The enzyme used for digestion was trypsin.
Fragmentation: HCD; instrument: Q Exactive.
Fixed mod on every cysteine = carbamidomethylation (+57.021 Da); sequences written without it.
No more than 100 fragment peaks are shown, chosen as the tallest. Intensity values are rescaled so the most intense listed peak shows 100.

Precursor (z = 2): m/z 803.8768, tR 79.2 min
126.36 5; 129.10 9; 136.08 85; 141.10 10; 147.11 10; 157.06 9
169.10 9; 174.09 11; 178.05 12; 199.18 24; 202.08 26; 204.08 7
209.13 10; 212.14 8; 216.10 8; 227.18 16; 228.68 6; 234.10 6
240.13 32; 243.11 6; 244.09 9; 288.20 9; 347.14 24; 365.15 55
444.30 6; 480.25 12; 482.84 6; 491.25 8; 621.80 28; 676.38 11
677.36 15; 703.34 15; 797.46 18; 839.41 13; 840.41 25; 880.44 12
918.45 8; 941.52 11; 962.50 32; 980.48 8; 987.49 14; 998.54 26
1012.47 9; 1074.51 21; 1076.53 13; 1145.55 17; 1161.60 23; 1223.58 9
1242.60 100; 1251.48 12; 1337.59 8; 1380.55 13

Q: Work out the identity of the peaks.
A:
- 147.11: y1
- 491.25: y4
- 840.41: y7
- 987.49: y8
- 1074.51: y9
- 1145.55: y10
- 1242.60: y11
- 621.80: y11^2+
- 703.34: y12^2+
- 202.08: b2
- 365.15: b3
- 129.10: y1-H2O
- 347.14: b3-H2O
- 174.09: a2
- 141.10: int(PA-CO)
- 169.10: int(PA)
- 216.10: int(NT)
- 136.08: immonium Y

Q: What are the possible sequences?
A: NSYPASFYSVNTEK, 99%